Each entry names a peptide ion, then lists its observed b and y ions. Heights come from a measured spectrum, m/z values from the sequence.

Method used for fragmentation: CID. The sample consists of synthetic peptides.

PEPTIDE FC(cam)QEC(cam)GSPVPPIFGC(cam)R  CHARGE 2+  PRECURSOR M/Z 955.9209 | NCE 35
392.171 = 30 <y3+>
539.240 = 90 <y4+>
565.208 = 10 <b4+>
725.238 = 20 <b5+>
749.376 = 30 <y6+>
782.260 = 10 <b6+>
802.371 = 20 <y14++>
846.429 = 999 <y7+>
869.292 = 80 <b7+>
1042.550 = 190 <y9+>
1065.413 = 519 <b9+>
1129.582 = 30 <y10+>
1162.466 = 10 <b10+>
1186.604 = 50 <y11+>
1346.634 = 40 <y12+>
1372.602 = 90 <b12+>
1475.677 = 20 <y13+>
1519.671 = 40 <b13+>
1736.723 = 10 <b15+>

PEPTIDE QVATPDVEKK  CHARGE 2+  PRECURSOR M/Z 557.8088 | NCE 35
228.134 = 166 <b2+>
275.208 = 500 <y2+>
503.319 = 166 <y4+>
715.398 = 999 <y6+>
816.446 = 333 <y7+>
840.410 = 166 <b8+>
887.483 = 999 <y8+>

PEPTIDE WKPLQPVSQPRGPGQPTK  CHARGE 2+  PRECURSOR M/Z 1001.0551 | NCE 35
315.182 = 10 <b2+>
345.213 = 20 <y3+>
525.318 = 10 <b4+>
576.810 = 10 <y11++>
626.344 = 20 <y12++>
627.346 = 30 <y6+>
653.377 = 40 <b5+>
674.870 = 90 <y13++>
684.367 = 30 <y7+>
736.412 = 20 <b13++>
738.900 = 40 <y14++>
750.430 = 20 <b6+>
764.923 = 20 <b14++>
795.442 = 10 <y15++>
828.952 = 30 <b15++>
840.469 = 20 <y8+>
843.968 = 999 <y16++>
849.498 = 30 <b7+>
877.478 = 20 <b16++>
908.015 = 60 <y17++>
928.002 = 120 <b17++>
936.530 = 360 <b8+>
937.521 = 350 <y9+>
1064.589 = 60 <b9+>
1065.580 = 40 <y10+>
1152.612 = 70 <y11+>
1251.680 = 20 <y12+>
1317.743 = 20 <b11+>
1348.733 = 509 <y13+>
1374.764 = 20 <b12+>
1476.792 = 50 <y14+>
1656.897 = 30 <b15+>
1686.929 = 100 <y16+>

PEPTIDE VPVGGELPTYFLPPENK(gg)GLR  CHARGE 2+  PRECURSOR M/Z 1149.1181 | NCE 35
539.282 = 30 <b6+>
587.362 = 10 <y4+>
652.366 = 80 <b7+>
701.405 = 40 <y5+>
823.438 = 20 <y13++>
850.467 = 20 <b9+>
879.981 = 20 <y14++>
927.501 = 60 <y7+>
1001.523 = 50 <y17++>
1013.530 = 50 <b10+>
1024.553 = 999 <y8+>
1051.057 = 20 <y18++>
1062.062 = 20 <b19++>
1099.584 = 50 <y19++>
1137.637 = 90 <y9+>
1160.599 = 50 <b11+>
1273.683 = 330 <b12+>
1284.706 = 120 <y10+>
1370.735 = 10 <b13+>
1447.769 = 30 <y11+>
1548.817 = 10 <y12+>
1645.870 = 330 <y13+>
1758.954 = 30 <y14+>
1953.012 = 10 <b17+>

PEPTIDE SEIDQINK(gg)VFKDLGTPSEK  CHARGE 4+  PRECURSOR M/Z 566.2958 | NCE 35
217.082 = 80 <b2+>
330.166 = 10 <b3+>
460.240 = 40 <y4+>
521.762 = 10 <b8++>
526.282 = 30 <y13+++>
548.958 = 20 <b13+++>
601.648 = 30 <b15+++>
606.663 = 30 <y15+++>
610.830 = 20 <y11++>
618.309 = 50 <y6+>
644.830 = 210 <b10++>
682.700 = 999 <y17+++>
686.336 = 10 <b6+>
725.715 = 10 <y18+++>
731.393 = 20 <y7+>
788.920 = 20 <y13++>
845.462 = 10 <y14++>
846.420 = 30 <y8+>
901.968 = 10 <b15++>

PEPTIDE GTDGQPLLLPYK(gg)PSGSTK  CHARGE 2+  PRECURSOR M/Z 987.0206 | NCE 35
459.183 = 20 <b5+>
576.299 = 170 <y6+>
669.320 = 20 <b7+>
757.932 = 90 <y13++>
782.404 = 90 <b8+>
818.437 = 40 <y7+>
819.928 = 10 <b15++>
850.473 = 60 <y15++>
895.488 = 230 <b9+>
1078.553 = 999 <y9+>
1155.604 = 10 <b11+>
1191.637 = 320 <y10+>
1304.721 = 80 <y11+>
1397.742 = 70 <b12+>
1417.805 = 10 <y12+>
1514.858 = 200 <y13+>

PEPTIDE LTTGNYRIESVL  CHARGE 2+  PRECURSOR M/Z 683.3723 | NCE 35
215.139 = 20 <b2+>
231.170 = 30 <y2+>
316.187 = 30 <b3+>
318.202 = 30 <y3+>
440.250 = 40 <y7++>
447.245 = 30 <y4+>
460.253 = 10 <b8++>
487.251 = 40 <b5+>
497.272 = 30 <y8++>
524.775 = 70 <b9++>
525.783 = 70 <y9++>
560.329 = 70 <y5+>
568.291 = 270 <b10++>
576.306 = 260 <y10++>
617.825 = 999 <b11++>
626.830 = 100 <y11++>
650.314 = 50 <b6+>
716.430 = 80 <y6+>
806.416 = 100 <b7+>
879.493 = 60 <y7+>
919.500 = 120 <b8+>
993.536 = 60 <y8+>
1048.542 = 240 <b9+>
1050.558 = 120 <y9+>
1135.574 = 120 <b10+>
1151.605 = 120 <y10+>
1234.643 = 30 <b11+>

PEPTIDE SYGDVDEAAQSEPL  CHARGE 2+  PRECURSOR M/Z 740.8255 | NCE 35
229.155 = 300 <y2+>
358.197 = 50 <y3+>
423.151 = 30 <b4+>
445.229 = 70 <y4+>
522.219 = 90 <b5+>
573.288 = 150 <y5+>
637.246 = 60 <b6+>
644.325 = 170 <y6+>
715.362 = 130 <y7+>
766.289 = 100 <b7+>
837.326 = 130 <b8+>
844.405 = 40 <y8+>
908.363 = 160 <b9+>
959.432 = 130 <y9+>
1036.422 = 190 <b10+>
1058.500 = 30 <y10+>
1123.454 = 80 <b11+>
1252.496 = 999 <b12+>

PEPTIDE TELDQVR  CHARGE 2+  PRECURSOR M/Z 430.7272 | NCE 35
175.119 = 30 <y1+>
231.098 = 519 <b2+>
274.187 = 40 <y2+>
315.682 = 40 <y5++>
344.182 = 80 <b3+>
380.203 = 10 <y6++>
402.246 = 70 <y3+>
459.209 = 20 <b4+>
517.273 = 230 <y4+>
587.267 = 20 <b5+>
630.357 = 999 <y5+>
686.336 = 20 <b6+>
759.400 = 10 <y6+>

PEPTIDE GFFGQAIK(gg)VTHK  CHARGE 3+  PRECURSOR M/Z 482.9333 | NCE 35
205.097 = 50 <b2+>
352.166 = 20 <b3+>
455.777 = 10 <y7++>
519.806 = 10 <y8++>
548.317 = 210 <y9++>
621.851 = 999 <y10++>

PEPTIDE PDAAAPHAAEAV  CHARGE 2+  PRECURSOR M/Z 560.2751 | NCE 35
189.123 = 40 <y2+>
213.087 = 80 <b2+>
284.124 = 260 <b3+>
318.166 = 20 <y3+>
330.659 = 10 <b7++>
355.161 = 440 <b4+>
383.198 = 40 <y8++>
401.696 = 40 <b9++>
418.717 = 20 <y9++>
426.198 = 500 <b5+>
454.235 = 130 <y10++>
460.240 = 30 <y5+>
466.217 = 370 <b10++>
501.736 = 999 <b11++>
511.749 = 90 <y11++>
523.251 = 60 <b6+>
597.299 = 50 <y6+>
660.310 = 40 <b7+>
694.352 = 559 <y7+>
731.347 = 40 <b8+>
765.389 = 629 <y8+>
802.384 = 90 <b9+>
836.426 = 310 <y9+>
907.463 = 170 <y10+>
931.427 = 220 <b10+>
1002.464 = 160 <b11+>

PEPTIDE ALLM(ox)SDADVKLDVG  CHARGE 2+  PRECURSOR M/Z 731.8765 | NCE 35
290.135 = 10 <y3+>
298.213 = 40 <b3+>
373.208 = 10 <y7++>
403.219 = 50 <y4+>
445.248 = 90 <b4+>
530.771 = 40 <b10++>
531.314 = 509 <y5+>
532.280 = 130 <b5+>
583.274 = 60 <y11++>
587.313 = 70 <b11++>
630.382 = 150 <y6+>
639.816 = 220 <y12++>
644.826 = 999 <b12++>
647.307 = 120 <b6+>
694.361 = 679 <b13++>
696.358 = 50 <y13++>
718.344 = 100 <b7+>
745.409 = 160 <y7+>
816.446 = 140 <y8+>
833.371 = 120 <b8+>
931.473 = 80 <y9+>
932.439 = 709 <b9+>
1018.505 = 200 <y10+>
1060.534 = 110 <b10+>
1165.541 = 90 <y11+>
1173.618 = 160 <b11+>
1278.625 = 20 <y12+>
1288.645 = 270 <b12+>